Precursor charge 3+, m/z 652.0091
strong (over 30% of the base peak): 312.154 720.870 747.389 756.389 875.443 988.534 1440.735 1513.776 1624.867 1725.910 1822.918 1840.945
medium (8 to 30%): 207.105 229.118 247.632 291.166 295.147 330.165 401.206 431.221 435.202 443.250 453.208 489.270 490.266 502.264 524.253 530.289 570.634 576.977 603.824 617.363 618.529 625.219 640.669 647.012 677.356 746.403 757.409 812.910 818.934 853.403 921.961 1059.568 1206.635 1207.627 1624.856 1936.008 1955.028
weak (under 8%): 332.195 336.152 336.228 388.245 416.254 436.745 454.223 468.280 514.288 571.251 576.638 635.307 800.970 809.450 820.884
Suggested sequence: LDTLASFFAIEEKPTGSK 99%
Mods: none
Matched intensity: 66%
Bonds covered: 14 of 17
Source protein: Glycine--tRNA ligase beta subunit (glyS, A0A0H3C804)
Organism: Caulobacter vibrioides
Measured neutral mass: 1953.005 Da
Order not fixed by the main ion series: P14-T15, G16-K18
Fragment matches:
229.118	b2
291.166	y3
312.154	b3-H2O
330.165	b3
332.195	internal FAI
401.206	internal DTLA
443.250	b4
489.270	y5
514.288	b5
530.289	y10++
603.824	y11++
617.363	y6
677.356	y12++
720.870	y13++
746.403	y7
747.389	y14-H2O++
756.389	y14++
875.443	y8
988.534	y9
1059.568	y10
1206.635	y11
1440.735	y13
1624.856	y15
1725.910	y16
1822.918	y17-H2O
1840.945	y17

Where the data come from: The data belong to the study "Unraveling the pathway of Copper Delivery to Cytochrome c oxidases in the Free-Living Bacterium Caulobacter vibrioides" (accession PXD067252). The sample was prepared from Caulobacter vibrioides NA1000. Sample conditions: strain: NA1000; material: whole cells. Digestion protease: trypsin. Tandem mass spectra were obtained on timsTOF Pro.